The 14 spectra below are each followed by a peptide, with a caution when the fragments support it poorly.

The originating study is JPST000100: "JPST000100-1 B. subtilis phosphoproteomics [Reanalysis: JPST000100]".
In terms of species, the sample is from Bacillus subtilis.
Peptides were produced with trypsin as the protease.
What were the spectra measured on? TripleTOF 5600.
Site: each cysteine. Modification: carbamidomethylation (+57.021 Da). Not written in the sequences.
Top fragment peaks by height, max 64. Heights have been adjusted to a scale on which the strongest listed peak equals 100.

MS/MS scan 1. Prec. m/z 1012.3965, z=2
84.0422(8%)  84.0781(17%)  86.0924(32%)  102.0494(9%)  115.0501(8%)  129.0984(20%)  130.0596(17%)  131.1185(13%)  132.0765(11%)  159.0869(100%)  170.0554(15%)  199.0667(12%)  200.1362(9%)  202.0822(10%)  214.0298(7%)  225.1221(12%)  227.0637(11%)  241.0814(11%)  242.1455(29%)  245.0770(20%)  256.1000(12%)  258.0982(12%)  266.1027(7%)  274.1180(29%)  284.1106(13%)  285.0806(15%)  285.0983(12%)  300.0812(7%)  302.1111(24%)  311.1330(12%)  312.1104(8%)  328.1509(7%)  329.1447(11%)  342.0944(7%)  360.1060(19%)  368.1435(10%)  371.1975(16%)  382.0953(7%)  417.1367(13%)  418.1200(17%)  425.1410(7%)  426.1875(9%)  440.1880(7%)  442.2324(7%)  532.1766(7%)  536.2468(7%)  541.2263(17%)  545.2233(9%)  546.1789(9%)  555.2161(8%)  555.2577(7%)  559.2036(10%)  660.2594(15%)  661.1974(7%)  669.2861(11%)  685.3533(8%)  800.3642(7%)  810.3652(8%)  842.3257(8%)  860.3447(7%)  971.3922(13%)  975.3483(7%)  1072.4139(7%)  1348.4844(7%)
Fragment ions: b2 +IQ = 242.1455, b3 +E = 371.1975, b4 +A = 442.2324, b6 +KD = 685.3533, b7 +D = 800.3642, y3-18 = 417.1367, y4-18 = 532.1766, y5-18 = 661.1974, b2-17 = 225.1221
Best match: IQEAKDDWDEDEDWDD
Match probability: 90%
Close rivals: none in contention

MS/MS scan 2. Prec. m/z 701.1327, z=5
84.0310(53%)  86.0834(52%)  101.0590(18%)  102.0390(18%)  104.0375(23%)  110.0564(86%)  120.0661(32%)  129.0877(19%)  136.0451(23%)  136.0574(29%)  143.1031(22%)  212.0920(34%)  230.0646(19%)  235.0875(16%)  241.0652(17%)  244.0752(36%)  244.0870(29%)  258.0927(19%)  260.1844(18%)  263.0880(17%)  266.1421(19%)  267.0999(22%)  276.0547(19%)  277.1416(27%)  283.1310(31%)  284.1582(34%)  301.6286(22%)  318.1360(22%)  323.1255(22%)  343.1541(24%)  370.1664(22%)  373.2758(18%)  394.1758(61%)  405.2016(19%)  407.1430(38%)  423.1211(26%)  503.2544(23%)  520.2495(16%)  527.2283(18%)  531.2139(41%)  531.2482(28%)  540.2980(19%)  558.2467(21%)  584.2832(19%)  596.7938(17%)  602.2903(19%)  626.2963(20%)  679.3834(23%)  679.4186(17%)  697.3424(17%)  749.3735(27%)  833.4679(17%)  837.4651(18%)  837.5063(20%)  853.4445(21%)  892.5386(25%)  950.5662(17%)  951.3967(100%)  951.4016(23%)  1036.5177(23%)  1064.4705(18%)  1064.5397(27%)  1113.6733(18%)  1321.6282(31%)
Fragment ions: y6 = 679.3834, y8 +AS = 837.4651, b4 = 394.1758, b5 +H = 531.2482, b6 +A = 602.2903, b9 +FSD = 951.4016, b10 +L = 1064.4705
Best match: HNAAHAFSDLQEMAASDCFDAVYIASPNALHK
Match probability: 60%
Close rivals: another sequence or form 40%

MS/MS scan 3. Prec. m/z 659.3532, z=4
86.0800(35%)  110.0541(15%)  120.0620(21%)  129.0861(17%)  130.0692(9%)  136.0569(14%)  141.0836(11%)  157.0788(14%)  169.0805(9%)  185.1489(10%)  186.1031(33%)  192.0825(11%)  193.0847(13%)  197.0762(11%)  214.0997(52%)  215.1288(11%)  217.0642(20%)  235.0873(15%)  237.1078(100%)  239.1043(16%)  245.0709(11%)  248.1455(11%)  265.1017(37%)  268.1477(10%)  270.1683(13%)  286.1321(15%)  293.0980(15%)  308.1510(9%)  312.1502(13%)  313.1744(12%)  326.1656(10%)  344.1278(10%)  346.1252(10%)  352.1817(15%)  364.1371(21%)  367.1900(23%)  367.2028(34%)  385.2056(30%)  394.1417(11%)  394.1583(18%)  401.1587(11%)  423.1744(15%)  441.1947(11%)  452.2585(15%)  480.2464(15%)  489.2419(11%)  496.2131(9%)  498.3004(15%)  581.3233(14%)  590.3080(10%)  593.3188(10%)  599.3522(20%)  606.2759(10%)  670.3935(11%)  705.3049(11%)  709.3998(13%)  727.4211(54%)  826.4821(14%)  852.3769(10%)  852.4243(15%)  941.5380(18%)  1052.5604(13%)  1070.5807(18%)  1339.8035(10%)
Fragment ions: y4 = 498.3004, y5 +T = 599.3522, y6 +A = 670.3935, y7 +G = 727.4211, y8 +V = 826.4821, y22^4+ = 593.3188, b3 +TYE = 394.1583, y3-18 = 367.2028, y7-18 = 709.3998, b4-18 = 489.2419, b6-18 = 705.3049, b7-18 = 852.3769
Best match: TYELTDFIVNVLGVEDVGATLHTK
Match probability: 90%
Close rivals: none in contention

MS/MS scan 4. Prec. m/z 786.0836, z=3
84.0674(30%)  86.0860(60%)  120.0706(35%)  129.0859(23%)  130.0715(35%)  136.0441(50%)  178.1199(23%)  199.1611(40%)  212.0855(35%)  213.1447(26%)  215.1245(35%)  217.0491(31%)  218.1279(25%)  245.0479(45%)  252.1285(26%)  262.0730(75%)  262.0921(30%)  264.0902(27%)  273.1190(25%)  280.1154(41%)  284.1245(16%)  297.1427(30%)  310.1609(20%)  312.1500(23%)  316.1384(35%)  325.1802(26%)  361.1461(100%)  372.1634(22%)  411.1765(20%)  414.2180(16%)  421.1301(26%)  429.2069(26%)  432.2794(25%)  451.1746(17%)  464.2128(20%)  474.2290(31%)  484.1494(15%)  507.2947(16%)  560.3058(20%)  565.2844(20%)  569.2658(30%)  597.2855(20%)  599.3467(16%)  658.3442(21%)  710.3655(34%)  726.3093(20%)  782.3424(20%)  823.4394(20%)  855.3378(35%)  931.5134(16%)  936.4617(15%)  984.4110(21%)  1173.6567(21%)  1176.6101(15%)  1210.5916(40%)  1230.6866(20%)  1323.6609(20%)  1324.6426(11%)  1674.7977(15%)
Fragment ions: y4 = 432.2794, y8 = 931.5134, y10 +LE = 1173.6567, b4 = 474.2290
Best match: M(+15.99)NVLIISDSHGLEEELQTIAK
Match probability: 60%
Close rivals: another sequence or form 40%

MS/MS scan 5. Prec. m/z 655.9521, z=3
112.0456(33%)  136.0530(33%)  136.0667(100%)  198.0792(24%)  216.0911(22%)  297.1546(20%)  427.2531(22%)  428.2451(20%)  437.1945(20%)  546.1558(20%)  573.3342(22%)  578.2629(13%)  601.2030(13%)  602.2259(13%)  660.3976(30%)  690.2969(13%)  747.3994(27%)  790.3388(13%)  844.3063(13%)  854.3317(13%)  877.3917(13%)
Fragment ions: y5 = 573.3342, y7 +SS = 747.3994, b9 = 854.3317, y4-17 = 428.2451
Best match: SDSDAGSYADSYSSQQGIK
Match probability: 60%
Close rivals: another sequence or form 40%

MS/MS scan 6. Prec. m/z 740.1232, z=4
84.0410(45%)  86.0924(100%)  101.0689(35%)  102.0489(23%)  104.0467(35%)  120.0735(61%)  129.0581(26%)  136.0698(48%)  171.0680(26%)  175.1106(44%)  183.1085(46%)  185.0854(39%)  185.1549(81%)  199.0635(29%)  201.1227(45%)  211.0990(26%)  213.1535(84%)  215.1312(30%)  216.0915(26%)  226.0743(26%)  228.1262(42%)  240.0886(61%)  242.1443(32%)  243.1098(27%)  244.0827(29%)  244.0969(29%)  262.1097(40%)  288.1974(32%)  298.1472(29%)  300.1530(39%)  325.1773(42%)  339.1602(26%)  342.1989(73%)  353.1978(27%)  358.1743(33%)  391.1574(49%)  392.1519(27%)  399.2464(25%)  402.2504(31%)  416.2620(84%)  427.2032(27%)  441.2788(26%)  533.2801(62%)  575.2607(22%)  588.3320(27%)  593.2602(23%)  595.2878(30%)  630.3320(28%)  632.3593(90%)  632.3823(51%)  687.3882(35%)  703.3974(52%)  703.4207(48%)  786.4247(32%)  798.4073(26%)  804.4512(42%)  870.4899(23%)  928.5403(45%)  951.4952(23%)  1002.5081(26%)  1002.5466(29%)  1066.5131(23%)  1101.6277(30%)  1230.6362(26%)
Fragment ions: y2 +LR = 288.1974, y3 +N = 402.2504, y4 +M = 533.2801, y5 +V = 632.3593, y6 +A = 703.3974, y7 +T = 804.4512, y8 +M(+15.99) = 951.4952, y9 +D = 1066.5131, b3 +LVE = 342.1989, b4 +V = 441.2788, y7-18 = 786.4247, y9-64 = 1002.5081
Best match: LVEVQQTSAMLTTFNEVDM(+15.99)TAVMNLR
Match probability: 90%
Close rivals: none in contention

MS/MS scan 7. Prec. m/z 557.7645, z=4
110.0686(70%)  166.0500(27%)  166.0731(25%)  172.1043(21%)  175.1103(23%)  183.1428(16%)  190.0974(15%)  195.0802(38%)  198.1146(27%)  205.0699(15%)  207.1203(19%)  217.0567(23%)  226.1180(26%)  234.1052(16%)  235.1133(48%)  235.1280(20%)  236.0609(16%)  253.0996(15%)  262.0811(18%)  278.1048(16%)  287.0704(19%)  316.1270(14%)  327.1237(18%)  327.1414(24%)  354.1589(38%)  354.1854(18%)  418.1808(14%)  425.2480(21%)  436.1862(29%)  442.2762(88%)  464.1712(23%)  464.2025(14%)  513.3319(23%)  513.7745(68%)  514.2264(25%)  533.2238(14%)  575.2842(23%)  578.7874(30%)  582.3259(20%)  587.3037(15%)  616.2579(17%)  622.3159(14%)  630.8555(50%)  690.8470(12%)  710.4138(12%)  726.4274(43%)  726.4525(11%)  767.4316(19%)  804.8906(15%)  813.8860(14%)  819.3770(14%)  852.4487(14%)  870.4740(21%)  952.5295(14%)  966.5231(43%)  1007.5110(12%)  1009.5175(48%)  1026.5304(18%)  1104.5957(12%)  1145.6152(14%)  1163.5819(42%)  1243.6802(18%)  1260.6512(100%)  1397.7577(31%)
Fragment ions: y4 = 442.2762, y7 +GRA = 726.4274, y11 = 1026.5304, y11^2+ = 513.7745, y12 +H = 1163.5819, y13 +P = 1260.6512, y16^2+ +NDH = 813.8860, y17^3+ +P = 575.2842, b10^2+ = 533.2238, y4-17 = 425.2480, y11-17 = 1009.5175, y13-17^2+ = 622.3159, y14-17^2+ = 690.8470, y16-18^2+ = 804.8906, b3-18 = 226.1180, Imm-H = 110.0686
Best match: GSVM(+15.99)NPNDHPHGGGEGRAPIGR
Match probability: 90%
Close rivals: none in contention

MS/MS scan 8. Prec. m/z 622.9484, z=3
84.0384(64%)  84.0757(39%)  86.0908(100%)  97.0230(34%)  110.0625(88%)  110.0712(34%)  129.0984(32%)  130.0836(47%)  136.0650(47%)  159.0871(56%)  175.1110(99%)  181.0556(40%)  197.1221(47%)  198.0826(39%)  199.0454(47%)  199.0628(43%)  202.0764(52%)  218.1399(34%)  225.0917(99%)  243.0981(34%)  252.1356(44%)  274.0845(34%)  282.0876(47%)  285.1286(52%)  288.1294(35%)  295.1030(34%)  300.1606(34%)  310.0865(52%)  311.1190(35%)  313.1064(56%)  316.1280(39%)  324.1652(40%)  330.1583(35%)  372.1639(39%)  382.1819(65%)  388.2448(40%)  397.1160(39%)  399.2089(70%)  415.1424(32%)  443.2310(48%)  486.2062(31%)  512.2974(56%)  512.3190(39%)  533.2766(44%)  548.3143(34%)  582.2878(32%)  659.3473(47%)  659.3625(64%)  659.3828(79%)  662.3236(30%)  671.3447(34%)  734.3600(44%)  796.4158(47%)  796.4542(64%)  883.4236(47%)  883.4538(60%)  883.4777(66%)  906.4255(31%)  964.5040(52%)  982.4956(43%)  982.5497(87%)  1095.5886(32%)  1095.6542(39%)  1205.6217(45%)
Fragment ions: y3 +SHR = 399.2089, y4 +L = 512.2974, y5 +F = 659.3625, y6 +H = 796.4158, y7 +S = 883.4538, y9 +IV = 1095.5886, y9^2+ = 548.3143, y3-17 = 382.1819, y8-18 = 964.5040, Imm-H = 110.0712
Best match: M(+15.99)S(+79.97)QSNQIVSHFLSHR
Match probability: 55%
Close rivals: M(+15.99)SQS(+79.97)NQIVSHFLSHR 30%

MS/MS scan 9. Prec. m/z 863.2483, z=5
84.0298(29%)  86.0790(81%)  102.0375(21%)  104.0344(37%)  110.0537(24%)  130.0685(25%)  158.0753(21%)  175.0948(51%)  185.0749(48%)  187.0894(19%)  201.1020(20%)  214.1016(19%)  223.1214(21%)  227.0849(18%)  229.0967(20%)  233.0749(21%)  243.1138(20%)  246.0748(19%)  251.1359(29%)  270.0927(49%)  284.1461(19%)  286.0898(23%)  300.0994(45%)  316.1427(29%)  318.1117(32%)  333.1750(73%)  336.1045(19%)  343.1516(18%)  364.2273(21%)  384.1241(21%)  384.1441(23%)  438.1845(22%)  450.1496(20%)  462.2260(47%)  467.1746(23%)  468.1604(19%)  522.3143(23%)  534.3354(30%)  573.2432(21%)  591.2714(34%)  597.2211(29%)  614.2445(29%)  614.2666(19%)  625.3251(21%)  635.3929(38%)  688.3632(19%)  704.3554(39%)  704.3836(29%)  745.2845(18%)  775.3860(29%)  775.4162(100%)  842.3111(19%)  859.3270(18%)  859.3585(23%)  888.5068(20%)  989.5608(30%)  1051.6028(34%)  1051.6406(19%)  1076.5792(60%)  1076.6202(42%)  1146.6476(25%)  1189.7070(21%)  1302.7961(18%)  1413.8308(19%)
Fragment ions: y4 = 462.2260, y5 +E = 591.2714, y6 +I = 704.3554, y7 +A = 775.3860, y10 +STI = 1076.5792, b7 = 688.3632
Best match: TTDVTGIIHLPEGVEMVMPGDNTEMNVELISTIAIEEGTR
Match probability: 60%
Close rivals: another sequence or form 40%

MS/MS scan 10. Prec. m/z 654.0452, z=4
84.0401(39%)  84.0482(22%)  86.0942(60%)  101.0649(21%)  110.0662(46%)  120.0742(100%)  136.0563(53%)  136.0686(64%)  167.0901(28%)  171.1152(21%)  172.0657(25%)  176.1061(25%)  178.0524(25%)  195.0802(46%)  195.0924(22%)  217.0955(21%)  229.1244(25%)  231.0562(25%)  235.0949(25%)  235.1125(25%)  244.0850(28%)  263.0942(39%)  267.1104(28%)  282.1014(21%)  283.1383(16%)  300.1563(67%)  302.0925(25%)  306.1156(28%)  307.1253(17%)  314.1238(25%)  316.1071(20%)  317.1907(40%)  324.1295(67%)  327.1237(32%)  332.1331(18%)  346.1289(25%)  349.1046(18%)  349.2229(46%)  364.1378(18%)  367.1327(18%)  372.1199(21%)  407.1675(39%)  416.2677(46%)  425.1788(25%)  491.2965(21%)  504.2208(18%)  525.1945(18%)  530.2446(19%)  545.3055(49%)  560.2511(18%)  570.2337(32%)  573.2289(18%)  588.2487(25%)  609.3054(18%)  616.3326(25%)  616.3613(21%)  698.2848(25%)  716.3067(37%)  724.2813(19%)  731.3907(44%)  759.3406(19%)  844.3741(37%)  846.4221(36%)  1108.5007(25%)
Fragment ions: y3 +AAR = 317.1907, y4 +V = 416.2677, y5 +E = 545.3055, y6 +A = 616.3326, y10 = 1108.5007, b2 +GH = 195.0924, b3 +E = 324.1295, b4 +T = 425.1788, b5 +Y = 588.2487, b6 +Q = 716.3067, b7 +Q = 844.3741, y6-17^2+ = 300.1563, b3-18 = 306.1156, b4-18 = 407.1675, b5-18 = 570.2337, b6-18 = 698.2848, a2 = 167.0901, a5 = 560.2511, Imm-L/I = 86.0942
Best match: GHETYQQIGNETFDFDDAEVAAR
Match probability: 90%
Close rivals: none in contention

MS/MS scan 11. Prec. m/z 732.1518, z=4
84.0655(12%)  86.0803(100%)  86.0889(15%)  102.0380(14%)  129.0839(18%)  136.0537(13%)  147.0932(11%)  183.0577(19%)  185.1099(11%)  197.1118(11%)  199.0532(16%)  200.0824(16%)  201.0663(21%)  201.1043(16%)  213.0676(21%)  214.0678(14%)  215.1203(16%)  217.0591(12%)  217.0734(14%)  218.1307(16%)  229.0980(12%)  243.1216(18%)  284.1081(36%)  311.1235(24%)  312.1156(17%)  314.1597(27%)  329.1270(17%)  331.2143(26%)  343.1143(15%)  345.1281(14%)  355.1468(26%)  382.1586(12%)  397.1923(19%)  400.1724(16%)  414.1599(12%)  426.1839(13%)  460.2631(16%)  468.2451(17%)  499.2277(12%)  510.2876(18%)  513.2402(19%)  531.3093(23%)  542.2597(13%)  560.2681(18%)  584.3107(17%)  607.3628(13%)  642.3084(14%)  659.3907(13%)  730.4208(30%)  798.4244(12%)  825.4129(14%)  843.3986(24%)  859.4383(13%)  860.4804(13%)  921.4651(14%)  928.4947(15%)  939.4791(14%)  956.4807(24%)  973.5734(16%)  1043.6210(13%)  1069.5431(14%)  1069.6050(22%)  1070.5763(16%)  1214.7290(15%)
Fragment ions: y5 = 531.3093, y7 +AQ = 730.4208, y8 +E = 859.4383, b5 = 560.2681, b8 +PDA = 843.3986, b9 +L = 956.4807, b10 +L = 1069.5431, b5-18 = 542.2597
Best match: SKNETPDALLIASGSEVGLAIEAQAELAK
Match probability: 90%
Close rivals: none in contention

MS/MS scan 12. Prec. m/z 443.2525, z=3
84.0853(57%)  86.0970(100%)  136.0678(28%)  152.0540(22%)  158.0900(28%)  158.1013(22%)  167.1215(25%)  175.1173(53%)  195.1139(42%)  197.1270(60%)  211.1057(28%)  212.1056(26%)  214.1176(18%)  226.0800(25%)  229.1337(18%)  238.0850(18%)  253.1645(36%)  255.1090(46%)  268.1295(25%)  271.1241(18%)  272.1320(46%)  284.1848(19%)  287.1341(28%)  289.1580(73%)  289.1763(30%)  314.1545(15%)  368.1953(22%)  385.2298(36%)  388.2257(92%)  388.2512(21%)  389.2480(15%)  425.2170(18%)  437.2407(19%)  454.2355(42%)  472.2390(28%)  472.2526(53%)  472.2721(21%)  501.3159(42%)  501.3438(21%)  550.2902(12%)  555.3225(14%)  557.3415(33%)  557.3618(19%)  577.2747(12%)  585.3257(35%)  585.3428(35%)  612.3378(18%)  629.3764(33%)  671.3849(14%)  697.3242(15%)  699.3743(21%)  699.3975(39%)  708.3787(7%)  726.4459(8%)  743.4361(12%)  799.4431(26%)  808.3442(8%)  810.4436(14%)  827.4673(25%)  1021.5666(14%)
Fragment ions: y1 +R = 175.1173, y2 +N = 289.1580, y3 +V = 388.2257, y4 +L = 501.3159, y5 +Q = 629.3764, y8^2+ +SLN = 472.2721, b4 = 472.2526, b5 +L = 585.3428, b6 +N = 699.3743, y1-17 = 158.0900, y2-17 = 272.1320, y5-17 = 612.3378, b2-17 = 253.1645, b3-17 = 368.1953, b4-18 = 454.2355, b9-18 = 1021.5666, a5 = 557.3415, a6 = 671.3849, p-18^3+ = 437.2407, internal VN = 214.1176, Imm-L/I = 86.0970
Best match: LRDSLNQLVNR
Match probability: 99%
Close rivals: none in contention

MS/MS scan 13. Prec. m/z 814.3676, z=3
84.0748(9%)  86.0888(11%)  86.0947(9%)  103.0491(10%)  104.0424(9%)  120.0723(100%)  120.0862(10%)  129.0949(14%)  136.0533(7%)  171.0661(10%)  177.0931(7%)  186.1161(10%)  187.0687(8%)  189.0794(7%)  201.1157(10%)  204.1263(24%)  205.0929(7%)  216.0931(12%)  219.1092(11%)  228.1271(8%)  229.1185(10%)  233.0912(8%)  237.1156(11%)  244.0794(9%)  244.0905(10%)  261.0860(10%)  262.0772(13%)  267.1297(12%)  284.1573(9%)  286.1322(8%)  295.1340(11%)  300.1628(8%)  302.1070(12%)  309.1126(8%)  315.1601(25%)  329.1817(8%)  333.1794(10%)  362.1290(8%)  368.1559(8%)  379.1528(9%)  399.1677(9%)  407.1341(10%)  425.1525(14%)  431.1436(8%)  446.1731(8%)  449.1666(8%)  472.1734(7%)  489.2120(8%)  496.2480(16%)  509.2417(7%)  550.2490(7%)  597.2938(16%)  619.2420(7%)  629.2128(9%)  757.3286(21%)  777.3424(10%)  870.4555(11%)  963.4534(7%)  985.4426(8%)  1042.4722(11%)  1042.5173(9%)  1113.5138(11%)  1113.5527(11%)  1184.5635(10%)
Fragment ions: y3 +EGK = 333.1794, y4 +Y = 496.2480, y5 +T = 597.2938, y6 +C = 757.3286, y8 +DI = 985.4426, y9 +G = 1042.4722, y10 +A = 1113.5138, b4 = 449.1666, b7 +TNI = 777.3424, Imm-L/I = 86.0947
Best match: STMETNIEGFFAAGDICTYEGK
Match probability: 90%
Close rivals: none in contention

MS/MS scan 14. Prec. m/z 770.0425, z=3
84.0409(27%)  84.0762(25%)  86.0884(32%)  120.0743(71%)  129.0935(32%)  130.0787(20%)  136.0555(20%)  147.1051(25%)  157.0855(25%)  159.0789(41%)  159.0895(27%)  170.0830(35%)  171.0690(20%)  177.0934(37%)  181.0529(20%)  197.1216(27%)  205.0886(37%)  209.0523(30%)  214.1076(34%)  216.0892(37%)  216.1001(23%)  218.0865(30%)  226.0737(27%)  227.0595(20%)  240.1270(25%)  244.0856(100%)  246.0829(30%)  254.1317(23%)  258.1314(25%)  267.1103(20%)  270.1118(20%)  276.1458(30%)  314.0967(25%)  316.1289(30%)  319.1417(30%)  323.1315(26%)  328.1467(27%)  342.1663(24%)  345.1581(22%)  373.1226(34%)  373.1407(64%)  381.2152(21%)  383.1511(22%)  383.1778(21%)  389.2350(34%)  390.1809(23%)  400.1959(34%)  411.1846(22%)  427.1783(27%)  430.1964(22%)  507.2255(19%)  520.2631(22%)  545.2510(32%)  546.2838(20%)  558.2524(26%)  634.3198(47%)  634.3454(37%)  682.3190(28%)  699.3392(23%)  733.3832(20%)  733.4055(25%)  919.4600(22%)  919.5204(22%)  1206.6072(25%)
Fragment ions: y3 +IEK = 389.2350, y5 +NM = 634.3198, y6 +V = 733.3832, y7 +W = 919.4600, b3 +NEE = 373.1407, b7 = 699.3392, a2 = 216.1001, Imm-W = 159.0895
Best match: NEEIGVGFNAATGEWVNMIEK
Match probability: 90%
Close rivals: none in contention